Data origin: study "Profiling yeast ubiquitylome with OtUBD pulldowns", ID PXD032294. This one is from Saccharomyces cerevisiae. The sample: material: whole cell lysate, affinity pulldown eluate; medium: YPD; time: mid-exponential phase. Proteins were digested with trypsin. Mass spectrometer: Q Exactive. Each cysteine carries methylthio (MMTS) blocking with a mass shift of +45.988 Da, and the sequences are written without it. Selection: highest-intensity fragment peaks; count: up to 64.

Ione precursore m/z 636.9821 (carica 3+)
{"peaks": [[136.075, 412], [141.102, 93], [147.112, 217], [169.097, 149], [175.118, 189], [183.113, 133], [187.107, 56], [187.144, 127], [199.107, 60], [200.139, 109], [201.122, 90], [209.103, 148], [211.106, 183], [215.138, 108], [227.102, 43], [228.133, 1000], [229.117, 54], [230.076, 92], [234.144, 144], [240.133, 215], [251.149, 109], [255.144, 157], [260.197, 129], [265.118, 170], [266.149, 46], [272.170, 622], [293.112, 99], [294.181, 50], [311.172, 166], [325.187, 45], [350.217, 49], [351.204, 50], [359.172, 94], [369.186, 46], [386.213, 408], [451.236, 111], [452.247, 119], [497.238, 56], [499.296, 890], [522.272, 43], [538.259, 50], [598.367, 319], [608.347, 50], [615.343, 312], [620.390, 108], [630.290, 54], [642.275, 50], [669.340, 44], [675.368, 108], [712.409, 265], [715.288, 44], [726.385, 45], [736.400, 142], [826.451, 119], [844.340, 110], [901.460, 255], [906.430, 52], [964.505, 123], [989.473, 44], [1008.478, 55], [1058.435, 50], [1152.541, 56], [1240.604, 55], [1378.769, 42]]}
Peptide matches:
1. LNMPAAAADNNNNVINPR [confident]
Modified residues: none
Calculated mass: 1907.9272 Da
Explained intensity: 55%
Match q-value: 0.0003
Protein match: ERAD-associated E3 ubiquitin-protein ligase DOA10 (SSM4, P40318)
Taxon: Saccharomyces cerevisiae
Observed mass: 1907.924 Da
Identified fragments:
141.102,internal PA-CO
169.097,internal PA
175.118,y1
200.139,a2
211.106,b2-NH3
228.133,b2
230.076,internal DN
240.133,internal PAA
255.144,y2-NH3
272.170,y2
311.172,internal PAAA
325.187,internal INP
359.172,b3
369.186,y3-NH3
386.213,y3
499.296,y4
598.367,y5
669.340,b7
712.409,y6
826.451,y7
1152.541,y10-NH3
1240.604,y11